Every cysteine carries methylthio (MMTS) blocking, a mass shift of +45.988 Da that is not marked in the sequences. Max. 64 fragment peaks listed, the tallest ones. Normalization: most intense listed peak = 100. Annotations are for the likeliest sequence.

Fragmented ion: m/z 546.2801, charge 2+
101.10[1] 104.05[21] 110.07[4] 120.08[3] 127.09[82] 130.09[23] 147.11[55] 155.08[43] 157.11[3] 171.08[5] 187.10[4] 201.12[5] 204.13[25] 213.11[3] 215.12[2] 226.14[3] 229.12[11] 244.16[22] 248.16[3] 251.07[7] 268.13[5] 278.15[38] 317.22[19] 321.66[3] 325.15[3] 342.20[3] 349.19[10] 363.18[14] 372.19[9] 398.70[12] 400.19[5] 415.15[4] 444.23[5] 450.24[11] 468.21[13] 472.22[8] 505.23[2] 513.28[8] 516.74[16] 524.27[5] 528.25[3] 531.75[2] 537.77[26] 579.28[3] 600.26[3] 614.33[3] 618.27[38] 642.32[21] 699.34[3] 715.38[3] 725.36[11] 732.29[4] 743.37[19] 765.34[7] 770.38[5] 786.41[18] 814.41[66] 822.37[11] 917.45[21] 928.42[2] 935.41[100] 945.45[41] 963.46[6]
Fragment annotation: 104.05 immonium M | 130.09 y1-NH3 | 147.11 y1 | 278.15 y2 | 321.66 b5^2 | 349.19 y3 | 363.18 b6-H2O^2 | 372.19 b6^2 | 398.70 b7-H2O^2 | 400.19 b3 | 450.24 y4 | 513.28 b4 | 537.77 p-NH3^2 | 579.28 y5 | 614.33 a5 | 642.32 b5 | 715.38 a6 | 725.36 b6-H2O | 743.37 b6 | 786.41 a7 | 814.41 b7 | 917.45 a8 | 928.42 b8-NH3 | 945.45 b8
Sequence: RNEIETAMK, probability 99%
Modified residues: none; Calculated monoisotopic mass: 1090.5441 Da; Error: +1.4 ppm; Intensity explained: 47%; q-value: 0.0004; Protein match: DUF148 domain-containing protein (HPBE_LOCUS24191, A0A183GNC2); Position in protein: 137-145; Taxon: Heligmosomoides polygyrus; Neutral mass: 1090.546 Da; Peptide ends: one end was not made by the enzyme

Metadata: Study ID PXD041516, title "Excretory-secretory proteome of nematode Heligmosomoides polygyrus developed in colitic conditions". Organism: Heligmosomoides polygyrus bakeri. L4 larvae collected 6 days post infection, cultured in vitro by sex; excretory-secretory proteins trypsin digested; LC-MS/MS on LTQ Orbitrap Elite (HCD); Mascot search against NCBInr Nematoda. Sample conditions: material: excretory-secretory products; time: L4 stage (6 days post infection). Protease for the digest: trypsin. Mass spectrometer: LTQ Orbitrap Elite.